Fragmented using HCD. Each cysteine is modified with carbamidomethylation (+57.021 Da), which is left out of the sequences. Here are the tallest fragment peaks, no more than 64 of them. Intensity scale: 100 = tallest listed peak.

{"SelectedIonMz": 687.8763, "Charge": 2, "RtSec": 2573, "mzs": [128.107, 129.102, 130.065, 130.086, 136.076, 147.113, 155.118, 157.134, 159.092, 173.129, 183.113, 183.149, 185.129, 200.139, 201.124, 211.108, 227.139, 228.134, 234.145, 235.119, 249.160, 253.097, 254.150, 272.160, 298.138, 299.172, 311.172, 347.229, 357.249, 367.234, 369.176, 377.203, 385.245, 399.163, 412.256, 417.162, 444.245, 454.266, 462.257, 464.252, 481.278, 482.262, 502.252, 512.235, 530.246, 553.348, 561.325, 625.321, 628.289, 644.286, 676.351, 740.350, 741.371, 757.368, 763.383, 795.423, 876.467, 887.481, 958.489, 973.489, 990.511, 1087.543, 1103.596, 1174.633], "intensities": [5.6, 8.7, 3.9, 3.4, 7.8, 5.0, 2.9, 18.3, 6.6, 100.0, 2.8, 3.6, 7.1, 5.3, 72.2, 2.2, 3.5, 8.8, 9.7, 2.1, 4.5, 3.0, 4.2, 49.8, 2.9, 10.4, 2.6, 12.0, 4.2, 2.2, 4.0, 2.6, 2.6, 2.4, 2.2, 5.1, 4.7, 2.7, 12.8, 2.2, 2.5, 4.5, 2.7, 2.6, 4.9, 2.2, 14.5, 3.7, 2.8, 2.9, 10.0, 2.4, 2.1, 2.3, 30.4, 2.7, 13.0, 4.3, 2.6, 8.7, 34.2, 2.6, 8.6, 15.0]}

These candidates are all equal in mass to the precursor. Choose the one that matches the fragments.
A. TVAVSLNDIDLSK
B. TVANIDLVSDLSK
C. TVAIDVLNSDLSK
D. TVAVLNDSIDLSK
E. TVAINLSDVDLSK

TVAINLSDVDLSK, choice E. Matches among the b and y ions: 8 for A, 9 for B, 10 for C, 8 for D and 14 for E.

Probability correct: 99%
Matched peaks: 129.102 = y1-18, 130.086 = y1-17, 147.113 = y1, 157.134 = int(AI-28), 173.129 = a2, 183.113 = b2-18, 185.129 = int(AI), 200.139 = int(IN-28), 201.124 = b2, 228.134 = int(IN), 234.145 = y2, 254.150 = b3-18, 272.160 = b3, 299.172 = int(AIN), 347.229 = y3, 357.249 = a4, 367.234 = b4-18, 385.245 = b4, 412.256 = int(AINL), 417.162 = int(SDVD), 444.245 = y4-18, 462.257 = y4, 481.278 = b5-18, 482.262 = b5-17, 561.325 = y5, 676.351 = y6, 763.383 = y7, 876.467 = y8, 973.489 = y9-17, 990.511 = y9, 1103.596 = y10, 1174.633 = y11